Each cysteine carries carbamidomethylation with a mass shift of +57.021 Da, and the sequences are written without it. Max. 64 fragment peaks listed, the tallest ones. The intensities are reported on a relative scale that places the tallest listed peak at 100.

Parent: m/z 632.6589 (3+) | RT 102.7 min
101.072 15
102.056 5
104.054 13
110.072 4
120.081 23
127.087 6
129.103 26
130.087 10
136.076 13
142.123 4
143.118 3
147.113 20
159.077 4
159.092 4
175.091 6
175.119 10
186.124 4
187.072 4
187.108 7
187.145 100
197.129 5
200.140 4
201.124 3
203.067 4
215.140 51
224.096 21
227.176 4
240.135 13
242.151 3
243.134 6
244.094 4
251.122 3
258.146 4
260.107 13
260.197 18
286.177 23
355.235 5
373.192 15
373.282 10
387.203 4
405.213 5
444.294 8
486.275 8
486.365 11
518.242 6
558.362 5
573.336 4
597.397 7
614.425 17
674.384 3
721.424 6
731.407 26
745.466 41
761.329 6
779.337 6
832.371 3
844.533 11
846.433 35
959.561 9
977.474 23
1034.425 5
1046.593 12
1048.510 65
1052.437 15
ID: EKFMQDASDVMQLLLK, medium, 80%; EKFMQDASN[Deamidated]VMQLLLK, very low, 10%
The evidence is split between these peptides.
Precursor neutral mass: 1894.955 Da
Marked peaks (first sequence): [(101.072, "imm(Q)"), (102.056, "a1"), (104.054, "imm(M)"), (120.081, "imm(F)"), (129.103, "y1-H2O"), (130.087, "y1-NH3"), (147.113, "y1"), (159.077, "internal AS"), (187.072, "internal DA"), (187.145, "y3 2+"), (203.067, "internal SD"), (227.176, "internal LL"), (240.135, "b2-H2O"), (242.151, "internal QL"), (244.094, "internal QD"), (258.146, "b2"), (260.107, "internal MQ"), (260.197, "y2"), (355.235, "internal QLL"), (373.192, "internal MQL"), (373.282, "y3"), (387.203, "b3-H2O"), (405.213, "b3"), (486.275, "internal MQLL"), (486.365, "y4"), (518.242, "b4-H2O"), (597.397, "y5-NH3"), (614.425, "y5"), (745.466, "y6"), (761.329, "b6-H2O"), (779.337, "b6"), (832.371, "b7-H2O"), (844.533, "y7"), (959.561, "y8"), (1034.425, "b9-H2O"), (1046.593, "y9"), (1052.437, "b9")]

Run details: The analysed material came from Homo sapiens. Sample details: material: kidney tissue; method: LC-MS/MS, Q Exactive HF. The sample was digested using trypsin. The technique used to fragment the peptides was HCD.